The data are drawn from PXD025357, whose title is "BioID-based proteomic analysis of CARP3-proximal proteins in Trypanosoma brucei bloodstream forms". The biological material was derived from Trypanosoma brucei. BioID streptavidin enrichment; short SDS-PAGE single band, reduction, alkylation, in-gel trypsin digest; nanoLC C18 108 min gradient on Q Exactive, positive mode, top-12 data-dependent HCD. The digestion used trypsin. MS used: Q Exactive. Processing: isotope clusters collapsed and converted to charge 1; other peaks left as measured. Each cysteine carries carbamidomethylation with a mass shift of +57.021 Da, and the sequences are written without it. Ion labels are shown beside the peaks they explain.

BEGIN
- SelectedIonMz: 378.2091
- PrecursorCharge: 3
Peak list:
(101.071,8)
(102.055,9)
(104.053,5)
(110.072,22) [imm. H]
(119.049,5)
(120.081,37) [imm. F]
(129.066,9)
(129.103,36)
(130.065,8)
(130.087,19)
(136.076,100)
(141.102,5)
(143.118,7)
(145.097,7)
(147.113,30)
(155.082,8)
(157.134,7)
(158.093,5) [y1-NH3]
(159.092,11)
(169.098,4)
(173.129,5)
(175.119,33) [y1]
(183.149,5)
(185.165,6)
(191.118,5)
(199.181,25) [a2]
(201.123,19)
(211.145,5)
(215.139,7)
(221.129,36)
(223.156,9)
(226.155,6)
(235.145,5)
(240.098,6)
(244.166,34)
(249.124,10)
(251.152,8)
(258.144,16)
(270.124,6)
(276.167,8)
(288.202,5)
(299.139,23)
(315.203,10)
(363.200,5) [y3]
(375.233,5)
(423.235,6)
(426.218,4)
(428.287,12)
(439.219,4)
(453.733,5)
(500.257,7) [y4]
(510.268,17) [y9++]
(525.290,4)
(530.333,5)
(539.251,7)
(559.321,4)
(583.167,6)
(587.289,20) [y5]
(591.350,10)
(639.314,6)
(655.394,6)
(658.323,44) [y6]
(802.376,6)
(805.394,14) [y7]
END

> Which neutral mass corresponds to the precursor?
Subtract 1.00728 from the m/z and multiply the result by 3: 1131.605 Da.

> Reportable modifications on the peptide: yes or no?
No modification to report.

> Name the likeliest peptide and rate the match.
* LITFASHTSR (firm)

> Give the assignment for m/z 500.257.
The signal at m/z 500.257 corresponds to y4, namely the last 4 residues (HTSR), charge 1+.